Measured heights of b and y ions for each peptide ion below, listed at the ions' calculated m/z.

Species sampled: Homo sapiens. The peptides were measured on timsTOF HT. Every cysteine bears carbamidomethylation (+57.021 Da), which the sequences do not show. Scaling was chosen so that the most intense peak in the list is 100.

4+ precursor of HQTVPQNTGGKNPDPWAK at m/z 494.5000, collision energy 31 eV
367.172	97	b3
466.241	94	b4
501.282	100	y4
713.362	69	y6
805.395	45	b7
827.405	55	y7

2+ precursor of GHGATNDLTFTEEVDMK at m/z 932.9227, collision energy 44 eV
278.153	100	y2
323.146	54	b4
393.180	61	y3
424.194	72	b5
492.249	58	y4
538.237	45	b6
621.291	75	y5
653.264	41	b7
750.334	40	y6
766.348	42	b8
851.382	32	y7
867.396	79	b9
998.450	39	y8
1212.582	49	y10
1472.665	40	b14

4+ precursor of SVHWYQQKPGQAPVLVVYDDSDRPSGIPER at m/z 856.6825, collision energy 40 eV
324.167	60	b3
456.257	68	y8++
510.246	51	b4
557.286	24	y10++
571.320	51	y5
577.791	71	b9++
614.799	100	y11++
658.352	27	y6
672.313	37	y12++
673.309	40	b5
705.849	72	b12++
753.845	41	y13++
754.376	53	b13++
755.405	62	y7
801.368	66	b6
803.379	75	y14++
803.910	72	b14++
852.913	47	y15++
860.452	50	b15++
909.455	92	y16++
909.986	48	b16++
911.506	28	y8
929.426	39	b7
958.989	49	y17++
959.520	70	b17++
1007.516	60	y18++
1043.034	59	y19++
1057.521	50	b8
1156.079	43	b20++
1184.101	72	y22++
1312.177	54	y24++